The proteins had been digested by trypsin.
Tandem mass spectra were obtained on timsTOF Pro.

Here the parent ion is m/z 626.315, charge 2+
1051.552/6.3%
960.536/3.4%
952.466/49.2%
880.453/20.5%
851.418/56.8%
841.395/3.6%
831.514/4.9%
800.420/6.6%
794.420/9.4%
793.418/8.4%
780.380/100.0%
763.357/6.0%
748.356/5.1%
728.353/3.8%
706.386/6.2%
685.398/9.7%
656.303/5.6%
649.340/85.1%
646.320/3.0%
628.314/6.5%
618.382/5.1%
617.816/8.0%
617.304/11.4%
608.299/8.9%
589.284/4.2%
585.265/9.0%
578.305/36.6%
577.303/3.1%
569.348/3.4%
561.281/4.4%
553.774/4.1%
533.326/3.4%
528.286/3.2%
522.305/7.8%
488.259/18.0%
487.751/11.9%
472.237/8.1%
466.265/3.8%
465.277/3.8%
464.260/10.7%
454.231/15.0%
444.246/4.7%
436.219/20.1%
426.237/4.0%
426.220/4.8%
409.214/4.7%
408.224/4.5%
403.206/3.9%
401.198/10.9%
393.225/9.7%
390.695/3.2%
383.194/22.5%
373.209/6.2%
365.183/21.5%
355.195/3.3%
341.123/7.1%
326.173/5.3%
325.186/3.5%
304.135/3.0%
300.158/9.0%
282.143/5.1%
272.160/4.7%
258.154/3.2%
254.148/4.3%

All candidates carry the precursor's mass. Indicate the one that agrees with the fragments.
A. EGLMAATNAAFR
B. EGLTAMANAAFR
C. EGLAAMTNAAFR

Answer B: EGLTAMANAAFR.

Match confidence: 99%
Labelled peaks:
y(3) 393.225
y(4) 464.260
y(5) 578.305
y(6) 649.340
y(7) 780.380
y(7)^2 390.695
y(8) 851.418
y(8)^2 426.220
y(9) 952.466
b(3) 300.158
b(4) 401.198
b(5) 472.237
y(5)-17 561.281
y(7)-17 763.357
b(3)-18 282.143
b(4)-18 383.194
b(5)-18 454.231
b(6)-18 585.265
b(7)-18 656.303
b(9)-18 841.395
a(3) 272.160
a(4) 373.209
a(5) 444.246
prec-18^2 617.304